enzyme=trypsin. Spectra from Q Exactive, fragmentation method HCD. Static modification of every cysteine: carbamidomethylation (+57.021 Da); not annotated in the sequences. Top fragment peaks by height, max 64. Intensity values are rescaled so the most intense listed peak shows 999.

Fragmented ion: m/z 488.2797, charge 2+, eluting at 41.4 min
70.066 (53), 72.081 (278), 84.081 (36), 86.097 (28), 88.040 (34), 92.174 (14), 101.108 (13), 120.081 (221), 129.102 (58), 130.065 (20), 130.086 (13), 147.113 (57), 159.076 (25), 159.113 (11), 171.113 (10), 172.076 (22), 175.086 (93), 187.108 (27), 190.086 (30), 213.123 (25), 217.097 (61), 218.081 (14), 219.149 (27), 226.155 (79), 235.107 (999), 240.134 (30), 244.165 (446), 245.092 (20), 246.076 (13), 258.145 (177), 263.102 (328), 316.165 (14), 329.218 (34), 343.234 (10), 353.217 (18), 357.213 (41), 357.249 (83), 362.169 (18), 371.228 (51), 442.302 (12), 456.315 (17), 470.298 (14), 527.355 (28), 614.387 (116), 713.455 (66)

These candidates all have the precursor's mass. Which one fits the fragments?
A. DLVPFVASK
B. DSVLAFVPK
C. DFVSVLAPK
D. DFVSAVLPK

Option D.

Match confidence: firm
Fragment ions:
* 70.066 = Imm-P
* 72.081 = Imm-V
* 84.081 = Imm-K-17
* 86.097 = Imm-L/I
* 88.040 = a1
* 101.108 = Imm-K
* 120.081 = Imm-F
* 129.102 = y1-18
* 130.086 = y1-17
* 147.113 = y1
* 159.076 = SA internal
* 159.113 = VS-28 internal
* 171.113 = AV internal
* 187.108 = VS internal
* 226.155 = y2-18
* 235.107 = a2
* 240.134 = VSA-18 internal
* 244.165 = y2
* 245.092 = b2-18
* 258.145 = VSA internal
* 263.102 = b2
* 357.213 = VSAV internal
* 357.249 = y3
* 362.169 = b3
* 371.228 = SAVL internal
* 456.315 = y4
* 527.355 = y5
* 614.387 = y6
* 713.455 = y7